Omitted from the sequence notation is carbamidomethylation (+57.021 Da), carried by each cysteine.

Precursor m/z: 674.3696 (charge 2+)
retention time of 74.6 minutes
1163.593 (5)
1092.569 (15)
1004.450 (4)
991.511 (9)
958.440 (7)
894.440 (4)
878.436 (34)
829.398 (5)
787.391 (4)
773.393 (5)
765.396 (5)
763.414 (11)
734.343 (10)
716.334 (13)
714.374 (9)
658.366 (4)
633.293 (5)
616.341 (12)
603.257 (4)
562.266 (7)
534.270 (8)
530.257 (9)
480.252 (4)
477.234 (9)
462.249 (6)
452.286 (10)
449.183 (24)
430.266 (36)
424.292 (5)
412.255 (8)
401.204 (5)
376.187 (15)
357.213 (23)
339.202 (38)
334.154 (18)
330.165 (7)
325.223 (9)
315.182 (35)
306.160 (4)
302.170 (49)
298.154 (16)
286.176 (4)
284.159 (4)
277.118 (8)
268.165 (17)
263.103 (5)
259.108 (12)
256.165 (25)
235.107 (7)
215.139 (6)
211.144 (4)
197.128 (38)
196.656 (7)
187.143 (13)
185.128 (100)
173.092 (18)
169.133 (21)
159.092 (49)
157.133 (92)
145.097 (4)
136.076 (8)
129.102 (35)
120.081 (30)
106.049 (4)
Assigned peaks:
106.049: y1 +S
302.170: y3 +PV
430.266: y4 +K
616.341: y5 +W
763.414: y6 +F
878.436: y7 +D
991.511: y8 +I
1092.569: y9 +T
1163.593: y10 +A
185.128: b2 +AL
256.165: b3 +A
357.213: b4 +T
284.159: y3-H2O
412.255: y4-H2O
339.202: b4-H2O
452.286: b5-H2O
714.374: b7-H2O
157.133: a2
145.097: int. AT-CO
169.133: int. PV-CO
173.092: int. AT
187.143: int. TI-CO
197.128: int. PV
215.139: int. TI
235.107: int. DF-CO
263.103: int. DF
268.165: int. LAT-H2O
286.176: int. LAT
306.160: int. FW-CO
315.182: int. WK
325.223: int. KPV
330.165: int. TID
334.154: int. FW
376.187: int. IDF
401.204: int. ATID
449.183: int. DFW
462.249: int. FWK
477.234: int. TIDF
562.266: int. IDFW
120.081: immonium F
159.092: immonium W
Potential peptides:
  ALATIDFWKPVS: high, 99%
Elemental formula: C65H98N14O17 | Calculated monoisotopic mass: 1346.7234 Da | Precursor mass error: +0.9 ppm | Explained intensity: 82% | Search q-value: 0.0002 | Source protein: Transketolase (SMACR_04018, A0A8S8ZPE7) | Position in protein: 661-672 | Measured neutral mass: 1346.725 Da | Order not shown by the fragments: A1-L2, P10-V11

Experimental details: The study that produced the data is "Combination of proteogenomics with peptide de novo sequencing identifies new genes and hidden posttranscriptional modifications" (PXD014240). Species of origin: Sordaria macrospora. Sample conditions: strain: R19027 (wild type); genotype: wild type; genome: PRJNA391581; material: mycelium; time: 7 days; medium: BMM liquid medium; method: trypsin digestion, pH 8. enzyme=trypsin.